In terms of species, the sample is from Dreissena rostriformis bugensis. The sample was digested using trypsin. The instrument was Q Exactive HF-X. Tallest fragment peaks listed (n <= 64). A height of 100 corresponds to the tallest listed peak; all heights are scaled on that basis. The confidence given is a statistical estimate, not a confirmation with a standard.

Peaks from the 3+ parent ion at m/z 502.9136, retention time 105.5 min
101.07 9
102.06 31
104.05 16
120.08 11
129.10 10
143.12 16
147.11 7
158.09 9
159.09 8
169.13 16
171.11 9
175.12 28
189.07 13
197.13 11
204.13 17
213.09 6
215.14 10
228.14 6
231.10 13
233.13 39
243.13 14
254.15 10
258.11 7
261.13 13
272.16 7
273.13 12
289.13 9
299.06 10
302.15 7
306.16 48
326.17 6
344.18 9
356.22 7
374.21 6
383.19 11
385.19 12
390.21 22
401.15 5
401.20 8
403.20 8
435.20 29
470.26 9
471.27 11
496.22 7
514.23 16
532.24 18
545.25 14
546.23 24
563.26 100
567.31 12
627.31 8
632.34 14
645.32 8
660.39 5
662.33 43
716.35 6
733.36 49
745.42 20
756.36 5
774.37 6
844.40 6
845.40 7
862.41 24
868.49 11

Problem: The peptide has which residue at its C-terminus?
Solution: Arginine (R).

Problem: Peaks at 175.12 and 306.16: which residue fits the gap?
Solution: The gap is 131.04, which matches methionine (M), residue mass 131.04.

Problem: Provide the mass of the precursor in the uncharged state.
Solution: Multiplying (m/z − 1.00728) by 3 gives a neutral mass of 1505.719 Da.

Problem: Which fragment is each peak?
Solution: y1 +R 175.12, y2 +M 306.16, y3 +E 435.20, y4 +Q 563.26, y5 +V 662.33, y6 +A 733.36, y7 +E 862.41, b2 +MG 189.07, b3 +L 302.15, b4 +T 403.20, b5 +E 532.24, b6 +I 645.32, b7 +E 774.37, y1-17 158.09, y2-17 289.13, y4-18 545.25, y4-17 546.23, y4-18^2 273.13, y6-17 716.35, y7-18 844.40, b4-18 385.19, b5-18 514.23, b6-18 627.31, b7-18 756.36, int. GL-28 143.12, int. GL 171.11, int. LT-18 197.13, int. TE-18 213.09, int. LT 215.14, int. VQ 228.14, int. TE 231.10, int. EI 243.13, int. GLT-18 254.15, int. QE 258.11, int. GLT 272.16, int. LTE-18 326.17, int. LTE 344.18, int. GLTE 401.20, imm(Q) 101.07, imm(E) 102.06, imm(M) 104.05

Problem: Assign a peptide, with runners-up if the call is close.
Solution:
* MGLTEIEAVQEMR	99%